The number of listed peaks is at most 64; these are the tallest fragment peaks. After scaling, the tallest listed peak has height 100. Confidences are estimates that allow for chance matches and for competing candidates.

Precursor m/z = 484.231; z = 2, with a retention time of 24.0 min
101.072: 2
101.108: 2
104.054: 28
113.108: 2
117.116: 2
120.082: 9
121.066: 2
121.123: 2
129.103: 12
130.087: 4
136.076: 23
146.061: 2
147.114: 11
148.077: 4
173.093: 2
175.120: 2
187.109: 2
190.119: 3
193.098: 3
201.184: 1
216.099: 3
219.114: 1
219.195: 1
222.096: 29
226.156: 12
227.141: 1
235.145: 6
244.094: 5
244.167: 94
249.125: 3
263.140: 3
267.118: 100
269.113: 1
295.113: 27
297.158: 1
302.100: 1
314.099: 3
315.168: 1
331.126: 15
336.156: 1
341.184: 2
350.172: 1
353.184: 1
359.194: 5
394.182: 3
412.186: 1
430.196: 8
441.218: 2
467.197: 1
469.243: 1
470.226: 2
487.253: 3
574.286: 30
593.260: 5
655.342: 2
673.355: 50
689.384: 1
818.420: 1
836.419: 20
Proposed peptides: {"MYVSQDPK": 0.99}
Observed mass: 966.447 Da
Stretches of unproven order: none
Identified fragments:
101.072 → immonium Q
101.108 → immonium K
104.054 → immonium M
129.103 → y1-H2O
130.087 → y1-NH3
136.076 → immonium Y
147.114 → y1
187.109 → int(VS)
216.099 → int(SQ)
226.156 → y2-H2O
227.141 → y2-NH3
235.145 → int(YV-CO)
244.094 → int(QD)
244.167 → y2
263.140 → int(YV)
267.118 → a2
295.113 → b2
297.158 → int(VSQ-H2O)
315.168 → int(VSQ)
331.126 → int(SQD)
341.184 → y3-H2O
350.172 → int(YVS)
359.194 → y3
394.182 → b3
430.196 → int(VSQD)
469.243 → y4-H2O
470.226 → y4-NH3
487.253 → y4
574.286 → y5
655.342 → y6-H2O
673.355 → y6
836.419 → y7

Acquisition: Sampled organism(s): Homo sapiens. The sample: material: kidney tissue; method: LC-MS/MS, Q Exactive HF. Fragment ions were generated by HCD.